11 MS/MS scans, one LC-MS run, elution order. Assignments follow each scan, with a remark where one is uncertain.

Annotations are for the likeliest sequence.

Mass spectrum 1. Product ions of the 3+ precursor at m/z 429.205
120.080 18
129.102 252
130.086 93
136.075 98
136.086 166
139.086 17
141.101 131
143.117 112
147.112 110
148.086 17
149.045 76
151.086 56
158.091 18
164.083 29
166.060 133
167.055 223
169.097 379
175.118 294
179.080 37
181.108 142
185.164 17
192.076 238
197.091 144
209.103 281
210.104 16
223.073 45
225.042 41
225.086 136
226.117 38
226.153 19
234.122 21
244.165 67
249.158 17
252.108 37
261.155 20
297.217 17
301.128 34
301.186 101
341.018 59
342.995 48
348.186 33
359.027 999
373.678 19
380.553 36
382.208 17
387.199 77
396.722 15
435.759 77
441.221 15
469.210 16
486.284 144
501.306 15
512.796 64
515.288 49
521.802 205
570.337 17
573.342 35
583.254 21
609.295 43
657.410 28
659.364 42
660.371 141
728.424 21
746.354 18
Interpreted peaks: 147.11 y1 +K; 261.16 y2 +N; 348.19 y3 +S; 609.30 y5 +NF; 746.35 y6 +H; 373.68 y6++; 209.10 b2 +AH; 129.10 y1-H2O; 130.09 y1-NH3; 181.11 a2; 120.08 imm(F); 136.08 imm(Y); 210.10 b2 isotope
Potential peptides: {"AHPAYHNFSNK": "90%"}
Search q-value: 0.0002; Protein match: Conserved oligomeric Golgi complex subunit 2 (Cog2, Q921L5); Residues: 369-379

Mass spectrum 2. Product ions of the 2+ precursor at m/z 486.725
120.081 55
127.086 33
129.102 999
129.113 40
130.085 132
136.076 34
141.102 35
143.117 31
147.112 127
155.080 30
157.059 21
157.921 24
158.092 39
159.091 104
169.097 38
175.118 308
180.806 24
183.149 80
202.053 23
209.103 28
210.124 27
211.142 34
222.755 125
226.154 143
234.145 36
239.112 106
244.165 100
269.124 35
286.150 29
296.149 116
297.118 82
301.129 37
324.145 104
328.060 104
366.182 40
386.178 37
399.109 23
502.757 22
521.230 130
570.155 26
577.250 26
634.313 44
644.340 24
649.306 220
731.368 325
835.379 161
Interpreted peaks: 175.12 y1 +R; 649.31 y5; 835.38 y6 +W; 324.15 b2 +HW; 158.09 y1-NH3; 286.15 y2-NH3; 296.15 a2; 129.11 imm(R); 159.09 imm(W)
Potential peptides: {"HWSC(+57.02)VQR": "80%"}

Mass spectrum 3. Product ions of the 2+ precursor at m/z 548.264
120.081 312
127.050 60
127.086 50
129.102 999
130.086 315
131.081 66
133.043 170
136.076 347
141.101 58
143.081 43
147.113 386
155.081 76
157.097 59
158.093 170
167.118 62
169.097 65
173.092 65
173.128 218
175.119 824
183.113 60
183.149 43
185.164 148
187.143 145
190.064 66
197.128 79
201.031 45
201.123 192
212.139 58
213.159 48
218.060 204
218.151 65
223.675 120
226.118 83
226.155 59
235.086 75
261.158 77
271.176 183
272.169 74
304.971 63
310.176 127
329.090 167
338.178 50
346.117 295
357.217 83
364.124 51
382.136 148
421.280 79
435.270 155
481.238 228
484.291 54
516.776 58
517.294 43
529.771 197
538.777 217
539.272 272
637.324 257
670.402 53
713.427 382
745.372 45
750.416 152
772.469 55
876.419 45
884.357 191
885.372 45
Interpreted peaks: 147.11 y1 +K; 310.18 y2 +Y; 481.24 y4 +GN; 637.32 y6 +GV; 750.42 y7 +L; 218.06 b2 +C(+57.02)G; 346.12 b3 +Q; 129.10 y1-H2O; 130.09 y1-NH3; 329.09 b3-NH3; 133.04 a1; 190.06 a2; 136.08 imm(Y)
Potential peptides: {"C(+57.02)GQLGVGNYK": "99%"}
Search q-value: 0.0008; Protein match: Serine/threonine-protein kinase Nek9 (Nek9, Q8K1R7); Residues: 626-635

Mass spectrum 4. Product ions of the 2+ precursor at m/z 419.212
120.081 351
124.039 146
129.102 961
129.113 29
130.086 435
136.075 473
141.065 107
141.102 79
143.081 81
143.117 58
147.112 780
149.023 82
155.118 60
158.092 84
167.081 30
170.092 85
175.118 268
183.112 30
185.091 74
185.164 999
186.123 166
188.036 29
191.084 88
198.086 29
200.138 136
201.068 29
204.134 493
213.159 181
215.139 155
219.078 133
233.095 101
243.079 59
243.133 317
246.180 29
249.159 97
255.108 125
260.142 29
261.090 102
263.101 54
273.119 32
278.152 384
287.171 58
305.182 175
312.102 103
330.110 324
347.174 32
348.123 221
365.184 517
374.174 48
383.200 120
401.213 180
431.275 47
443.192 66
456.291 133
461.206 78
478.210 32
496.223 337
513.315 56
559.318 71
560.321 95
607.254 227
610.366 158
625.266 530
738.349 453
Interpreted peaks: 147.11 y1 +K; 278.15 y2 +M; 365.18 y3 +S; 496.22 y4 +M; 625.27 y5 +E; 738.35 y6 +L; 213.16 b2 +VL; 129.10 y1-H2O; 130.09 y1-NH3; 260.14 y2-H2O; 347.17 y3-H2O; 478.21 y4-H2O; 607.25 y5-H2O; 185.16 a2; 191.08 int. MS-CO; 201.07 int. MS-H2O; 215.14 int. LE-CO; 219.08 int. MS; 233.10 int. EM-CO; 243.08 int. EM-H2O; 243.13 int. LE; 261.09 int. EM; 330.11 int. EMS-H2O; 348.12 int. EMS; 374.17 int. LEM; 461.21 int. LEMS
Potential peptides: {"VLEMSMK": "99%"}
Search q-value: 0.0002; Protein match: WD repeat-containing protein 11 (Wdr11, Q8K1X1); Residues: 819-825

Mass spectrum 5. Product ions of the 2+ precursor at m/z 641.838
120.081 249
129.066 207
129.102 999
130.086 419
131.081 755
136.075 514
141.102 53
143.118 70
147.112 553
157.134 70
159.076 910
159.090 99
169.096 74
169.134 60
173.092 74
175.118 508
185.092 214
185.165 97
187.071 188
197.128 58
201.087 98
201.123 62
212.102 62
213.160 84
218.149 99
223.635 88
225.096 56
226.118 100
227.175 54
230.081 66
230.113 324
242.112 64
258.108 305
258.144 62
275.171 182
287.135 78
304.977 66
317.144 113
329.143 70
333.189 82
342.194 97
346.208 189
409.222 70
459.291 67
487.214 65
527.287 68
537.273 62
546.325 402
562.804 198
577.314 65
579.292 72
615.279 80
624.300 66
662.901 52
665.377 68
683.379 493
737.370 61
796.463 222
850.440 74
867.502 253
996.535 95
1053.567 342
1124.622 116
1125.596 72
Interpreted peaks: 147.11 y1 +K; 218.15 y2 +A; 275.17 y3 +G; 346.21 y4 +A; 459.29 y5 +L; 546.33 y6 +S; 683.38 y7 +H; 342.19 y7++; 796.46 y8 +L; 867.50 y9 +A; 996.54 y10 +E; 1053.57 y11 +G; 527.29 y11++; 562.80 y12++ +A; 159.08 b2 +SA; 230.11 b3 +A; 287.14 b4 +G; 487.21 b6 +EA; 129.10 y1-H2O; 130.09 y1-NH3; 201.12 y2-NH3; 258.14 y3-NH3; 665.38 y7-H2O; 333.19 y7-H2O++; 212.10 b3-H2O; 131.08 a2; 129.07 int. AG; 173.09 int. EA-CO; 187.07 int. GE; 201.09 int. EA; 225.10 int. HS; 258.11 int. AGE; 329.14 int. AAGE
Potential peptides: {"SAAGEALHSLAGAK": "99%"}
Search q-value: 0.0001; Protein match: Peroxisome biogenesis factor 10 (Pex10, B1AUE5); Residues: 25-38

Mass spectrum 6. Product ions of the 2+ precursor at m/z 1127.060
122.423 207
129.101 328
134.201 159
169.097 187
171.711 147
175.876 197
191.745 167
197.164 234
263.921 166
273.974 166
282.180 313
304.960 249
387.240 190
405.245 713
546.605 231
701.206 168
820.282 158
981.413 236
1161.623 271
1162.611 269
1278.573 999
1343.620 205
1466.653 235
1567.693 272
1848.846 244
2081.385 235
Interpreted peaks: 981.41 y9; 1278.57 y12 +PTV; 1466.65 y14 +ST; 1567.69 y15 +T; 1848.85 y18 +PAI; 405.25 b3 +KYL; 129.10 y1-H2O; 387.24 b3-H2O; 169.10 int. PA; 282.18 int. LPA
Potential peptides: {"KYLPAITSTPTVNENDSSTSK": "90%"}
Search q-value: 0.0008; Protein match: Pericentriolar material 1 protein (Pcm1, Q9R0L6); Residues: 785-805

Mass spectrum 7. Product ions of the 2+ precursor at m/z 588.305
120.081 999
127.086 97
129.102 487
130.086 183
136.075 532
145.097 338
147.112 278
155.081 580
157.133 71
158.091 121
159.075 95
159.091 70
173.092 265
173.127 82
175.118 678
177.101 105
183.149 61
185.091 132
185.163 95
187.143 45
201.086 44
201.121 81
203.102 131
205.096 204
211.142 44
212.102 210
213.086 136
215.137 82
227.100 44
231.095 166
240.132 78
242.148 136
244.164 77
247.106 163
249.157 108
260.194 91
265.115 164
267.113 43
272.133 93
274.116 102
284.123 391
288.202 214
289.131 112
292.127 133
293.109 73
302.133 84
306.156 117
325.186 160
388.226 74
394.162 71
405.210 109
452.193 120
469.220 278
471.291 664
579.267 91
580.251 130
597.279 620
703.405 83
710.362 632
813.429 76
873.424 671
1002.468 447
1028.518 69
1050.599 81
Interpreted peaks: 147.11 y1 +K; 260.19 y2 +L; 471.29 y4 +PN; 813.43 y7 +DNI; 1028.52 y10 +GSA; 205.10 b2 +FG; 292.13 b3 +S; 129.10 y1-H2O; 130.09 y1-NH3; 274.12 b3-H2O; 177.10 a2; 325.19 int. NIP; 120.08 imm(F)
Potential peptides: {"FGSADNIPNLK": "99%"}
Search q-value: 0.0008; Protein match: Transmembrane and coiled-coil domains protein 1 (Tmcc1, Q69ZZ6); Residues: 376-386

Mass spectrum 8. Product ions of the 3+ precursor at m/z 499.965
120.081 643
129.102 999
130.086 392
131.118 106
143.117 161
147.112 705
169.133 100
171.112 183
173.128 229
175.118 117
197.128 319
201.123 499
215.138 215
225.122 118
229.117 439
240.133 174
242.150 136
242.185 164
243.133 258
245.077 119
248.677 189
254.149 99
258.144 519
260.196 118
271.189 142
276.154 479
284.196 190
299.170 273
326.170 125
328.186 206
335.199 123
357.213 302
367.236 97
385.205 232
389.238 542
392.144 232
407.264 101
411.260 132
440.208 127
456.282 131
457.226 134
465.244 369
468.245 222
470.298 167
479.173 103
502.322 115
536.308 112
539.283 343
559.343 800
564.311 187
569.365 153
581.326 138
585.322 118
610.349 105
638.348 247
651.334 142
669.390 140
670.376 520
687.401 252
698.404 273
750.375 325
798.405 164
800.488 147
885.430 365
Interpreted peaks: 147.11 y1 +K; 276.15 y2 +E; 389.24 y3 +L; 502.32 y4 +I; 559.34 y5 +G; 687.40 y6 +Q; 800.49 y7 +L; 242.19 b2 +LK; 357.21 b3 +D; 470.30 b4 +L; 569.37 b5 +V; 698.40 b6 +E; 129.10 y1-H2O; 130.09 y1-NH3; 258.14 y2-H2O; 669.39 y6-H2O; 670.38 y6-NH3; 335.20 y6-H2O++; 284.20 int. GIL; 299.17 int. LQG; 328.19 int. DLV; 456.28 int. KDLV; 457.23 int. DLVE
Potential peptides: {"LKDLVELQGILEK": "99%"}
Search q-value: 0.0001; Protein match: Fanconi anemia group D2 protein homolog (Fancd2, Q80V62); Residues: 813-825
Likely interfering peptide: VPVENVLGEVGGGFK (3+, m/z 500.94): 197.13 b2; 465.24 y5; 539.28 b5; 564.31 y6; 638.35 b6; 750.38 y8

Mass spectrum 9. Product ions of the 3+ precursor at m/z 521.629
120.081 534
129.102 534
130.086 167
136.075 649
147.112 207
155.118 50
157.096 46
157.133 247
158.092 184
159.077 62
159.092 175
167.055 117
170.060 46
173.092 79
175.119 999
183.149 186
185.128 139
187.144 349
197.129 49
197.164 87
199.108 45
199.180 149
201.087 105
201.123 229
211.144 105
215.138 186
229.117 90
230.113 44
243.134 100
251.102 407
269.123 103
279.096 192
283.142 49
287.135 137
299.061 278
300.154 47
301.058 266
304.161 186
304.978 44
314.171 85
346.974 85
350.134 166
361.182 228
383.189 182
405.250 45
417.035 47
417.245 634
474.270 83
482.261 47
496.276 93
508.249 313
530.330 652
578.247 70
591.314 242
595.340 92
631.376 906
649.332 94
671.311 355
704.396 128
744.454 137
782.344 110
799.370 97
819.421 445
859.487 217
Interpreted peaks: 175.12 y1 +R; 304.16 y2 +E; 417.25 y3 +I; 530.33 y4 +L; 631.38 y5 +T; 744.45 y6 +I; 859.49 y7 +D; 405.25 b3 +KIY; 591.31 b5 +DA; 704.40 b6 +L; 819.42 b7 +D; 158.09 y1-NH3; 287.14 y2-NH3; 157.13 int. AL-CO; 185.13 int. AL; 187.14 int. IT-CO; 197.13 int. IT-H2O; 201.12 int. LD-CO; 215.14 int. IT; 229.12 int. LD; 243.13 int. IE; 251.10 int. YD-CO; 279.10 int. YD; 300.15 int. DAL; 350.13 int. YDA; 136.08 imm(Y)
Potential peptides: {"KIYDALDITLIER": "99%"}
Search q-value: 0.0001; Protein match: Arginine--tRNA ligase, cytoplasmic (Rars1, Q9D0I9); Residues: 321-333
Likely interfering peptide: LPIGDVATQYFADR (3+, m/z 522.60): 211.14 b2; 361.18 y3; 496.28 b5; 508.25 y4; 671.31 y5; 799.37 y6

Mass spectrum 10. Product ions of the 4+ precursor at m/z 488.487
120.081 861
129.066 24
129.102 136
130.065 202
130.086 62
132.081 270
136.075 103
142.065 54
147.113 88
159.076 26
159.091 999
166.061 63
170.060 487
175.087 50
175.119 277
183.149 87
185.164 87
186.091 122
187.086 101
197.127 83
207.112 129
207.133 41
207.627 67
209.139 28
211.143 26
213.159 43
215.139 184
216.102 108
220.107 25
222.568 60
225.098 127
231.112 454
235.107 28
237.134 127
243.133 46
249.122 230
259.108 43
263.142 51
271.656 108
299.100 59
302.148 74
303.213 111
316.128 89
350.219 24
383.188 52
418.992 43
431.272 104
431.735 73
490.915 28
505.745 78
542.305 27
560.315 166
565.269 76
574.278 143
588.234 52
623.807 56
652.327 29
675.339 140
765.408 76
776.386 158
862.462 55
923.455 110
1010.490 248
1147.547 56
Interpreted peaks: 175.12 y1 +R; 303.21 y2 +K; 431.27 y3 +Q; 560.32 y4 +E; 675.34 y5 +D; 776.39 y6 +T; 923.46 y7 +F; 1010.49 y8 +S; 505.75 y8++; 1147.55 y9 +H; 574.28 y9++; 383.19 y9+++; 623.81 y10++ +V; 207.63 y3-NH3++; 542.31 y4-H2O; 271.66 y4-H2O++; 565.27 y9-H2O++; 259.11 b2-H2O; 249.12 a2; 185.16 int. IV-CO; 207.11 int. SF-CO; 209.14 int. VH-CO; 213.16 int. IV; 215.14 int. EI-CO; 225.10 int. HS; 235.11 int. SF; 237.13 int. VH; 243.13 int. EI; 316.13 int. WE; 350.22 int. IVH; 120.08 imm(F); 159.09 imm(W)
Potential peptides: {"EFWEIVHSFTDEQKR": "99%"}
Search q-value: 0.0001; Protein match: Ubiquitin-protein ligase E3A (Ube3a, O08759); Residues: 784-798

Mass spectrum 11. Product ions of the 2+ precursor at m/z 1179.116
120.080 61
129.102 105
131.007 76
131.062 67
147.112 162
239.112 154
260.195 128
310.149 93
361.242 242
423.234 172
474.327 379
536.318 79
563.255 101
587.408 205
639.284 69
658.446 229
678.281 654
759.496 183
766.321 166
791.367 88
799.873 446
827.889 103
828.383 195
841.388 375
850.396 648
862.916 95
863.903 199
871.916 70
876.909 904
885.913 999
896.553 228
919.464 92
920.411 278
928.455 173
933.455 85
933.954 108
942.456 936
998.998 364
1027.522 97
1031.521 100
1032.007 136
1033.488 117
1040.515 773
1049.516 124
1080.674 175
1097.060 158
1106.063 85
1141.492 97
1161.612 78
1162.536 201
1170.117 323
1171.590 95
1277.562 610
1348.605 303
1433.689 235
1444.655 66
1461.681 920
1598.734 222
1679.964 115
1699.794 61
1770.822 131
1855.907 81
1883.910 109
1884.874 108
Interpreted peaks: 147.11 y1 +K; 260.20 y2 +L; 361.24 y3 +T; 474.33 y4 +L; 587.41 y5 +I; 658.45 y6 +A; 759.50 y7 +T; 896.55 y8 +H; 1080.67 y10 +AI; 1679.96 y15; 563.26 b4; 678.28 b5 +D; 791.37 b6 +L; 920.41 b7 +E; 1033.49 b8 +L; 1162.54 b9 +E; 1277.56 b10 +D; 639.28 b10++; 1348.61 b11 +A; 1461.68 b12 +I; 1598.73 b13 +H; 799.87 b13++; 1699.79 b14 +T; 850.40 b14++; 1770.82 b15 +A; 885.91 b15++; 1883.91 b16 +I; 942.46 b16++; 999.00 b17++ +L; 1049.52 b18++ +T; 1106.06 b19++ +L; 129.10 y1-H2O; 1444.66 b12-NH3; 841.39 b14-H2O++; 876.91 b15-H2O++; 933.46 b16-H2O++; 933.95 b16-NH3++; 1040.52 b18-H2O++; 1097.06 b19-H2O++; 1433.69 a12; 1855.91 a16; 1170.12 precursor-H2O++; 239.11 int. HT; 310.15 int. HTA; 423.23 int. AIHT
Potential peptides: {"RYNEDLELEDAIHTAILTLK": "99%"}
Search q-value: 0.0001; Protein match: Proteasome subunit alpha type-2 (Psma2, P49722); Residues: 177-196

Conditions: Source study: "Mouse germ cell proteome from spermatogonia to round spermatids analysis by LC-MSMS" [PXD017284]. Source species: Mus musculus. Sample details: material: male germ cells; fraction: fraction 3. The proteins were cleaved with trypsin. Run on Q Exactive HF, fragmented with HCD.